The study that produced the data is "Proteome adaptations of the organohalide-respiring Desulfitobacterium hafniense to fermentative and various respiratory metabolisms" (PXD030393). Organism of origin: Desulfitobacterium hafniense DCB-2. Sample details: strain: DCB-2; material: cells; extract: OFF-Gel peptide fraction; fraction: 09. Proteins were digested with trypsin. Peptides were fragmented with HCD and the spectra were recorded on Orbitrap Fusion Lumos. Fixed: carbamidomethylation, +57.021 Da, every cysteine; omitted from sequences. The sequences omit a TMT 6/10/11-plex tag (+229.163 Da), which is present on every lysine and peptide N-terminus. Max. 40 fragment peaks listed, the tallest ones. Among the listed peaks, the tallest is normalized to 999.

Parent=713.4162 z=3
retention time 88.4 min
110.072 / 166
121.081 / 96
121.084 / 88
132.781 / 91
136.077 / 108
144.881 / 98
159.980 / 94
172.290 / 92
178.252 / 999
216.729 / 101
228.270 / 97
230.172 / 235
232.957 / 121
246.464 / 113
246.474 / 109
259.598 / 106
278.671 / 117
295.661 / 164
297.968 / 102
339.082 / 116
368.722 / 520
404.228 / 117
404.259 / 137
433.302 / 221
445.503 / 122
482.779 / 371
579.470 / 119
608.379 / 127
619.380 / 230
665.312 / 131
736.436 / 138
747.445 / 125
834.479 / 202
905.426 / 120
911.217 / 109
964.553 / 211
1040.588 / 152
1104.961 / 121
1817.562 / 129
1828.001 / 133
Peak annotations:
433.302: y2 +GK
619.380: y3 +W
747.445: y4 +Q
834.479: y5 +S
608.379: b4
736.436: b5 +Q
368.722: b5++
964.553: b7 +VE
482.779: b7++
110.072: imm. H
230.172: whole tag
Proposed peptide: AHGIQVEVLQSQWGK, secure
PTMs: only the fixed ones
Elemental formula: C91[13C]8H158N24[15N]2O26
Mass error: +10.2 ppm
Explained intensity: 38%
Bond coverage: 7 of 14
Organism: Desulfitobacterium hafniense
Neutral mass: 2137.227 Da